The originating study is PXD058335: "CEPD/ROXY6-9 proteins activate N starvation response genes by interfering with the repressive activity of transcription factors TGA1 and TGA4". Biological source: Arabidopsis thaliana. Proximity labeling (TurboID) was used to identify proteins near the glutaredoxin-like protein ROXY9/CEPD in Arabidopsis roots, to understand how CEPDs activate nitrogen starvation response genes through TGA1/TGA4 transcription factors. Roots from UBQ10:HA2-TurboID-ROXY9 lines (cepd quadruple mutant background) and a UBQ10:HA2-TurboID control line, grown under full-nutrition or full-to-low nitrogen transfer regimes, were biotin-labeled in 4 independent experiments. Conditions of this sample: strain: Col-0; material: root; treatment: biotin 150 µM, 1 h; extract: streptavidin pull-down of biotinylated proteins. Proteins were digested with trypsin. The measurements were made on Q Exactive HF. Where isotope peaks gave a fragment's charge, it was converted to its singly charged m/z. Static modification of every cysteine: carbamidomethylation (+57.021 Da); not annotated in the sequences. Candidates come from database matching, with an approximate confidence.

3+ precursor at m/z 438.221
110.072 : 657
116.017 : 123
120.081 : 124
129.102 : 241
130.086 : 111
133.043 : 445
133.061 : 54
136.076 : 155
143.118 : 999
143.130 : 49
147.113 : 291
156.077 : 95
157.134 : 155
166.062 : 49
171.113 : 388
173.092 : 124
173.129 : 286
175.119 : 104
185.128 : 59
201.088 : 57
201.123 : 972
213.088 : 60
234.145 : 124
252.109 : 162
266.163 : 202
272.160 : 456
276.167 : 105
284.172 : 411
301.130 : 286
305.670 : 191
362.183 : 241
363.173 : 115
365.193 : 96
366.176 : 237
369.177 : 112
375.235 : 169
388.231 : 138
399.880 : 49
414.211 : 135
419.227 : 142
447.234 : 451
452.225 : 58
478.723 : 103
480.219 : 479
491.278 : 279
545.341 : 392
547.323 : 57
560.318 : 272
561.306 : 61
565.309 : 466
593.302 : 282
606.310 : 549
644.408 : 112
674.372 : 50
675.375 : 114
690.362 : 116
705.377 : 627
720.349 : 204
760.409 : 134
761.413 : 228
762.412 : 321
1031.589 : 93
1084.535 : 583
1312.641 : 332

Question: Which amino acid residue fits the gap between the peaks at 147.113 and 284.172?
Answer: The distance between the peaks is 137.059, which fits the residue mass of histidine (H), 137.059.

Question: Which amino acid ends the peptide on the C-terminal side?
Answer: Residue: lysine (K).

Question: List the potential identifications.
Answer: DIHNICIYHK
Est. probability: 99%
Alternatives: none found

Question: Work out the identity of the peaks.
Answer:
y1 +K	147.113
y2 +H	284.172
y3 +Y	447.234
y4 +I	560.318
y5 +C	720.349
y8 +HNI	1084.535
y8^3	362.183
y9^3 +I	399.880
b3 +DIH	366.176
b4 +N	480.219
b5 +I	593.302
y1-H2O	129.102
y1-NH3	130.086
y2-H2O	266.163
a2	201.123
a4	452.225
a5	565.309
p	1312.641
internal IHN	365.193
internal IYH	414.211
Imm-H	110.072
Imm-C(cam)	133.043
Imm-Y	136.076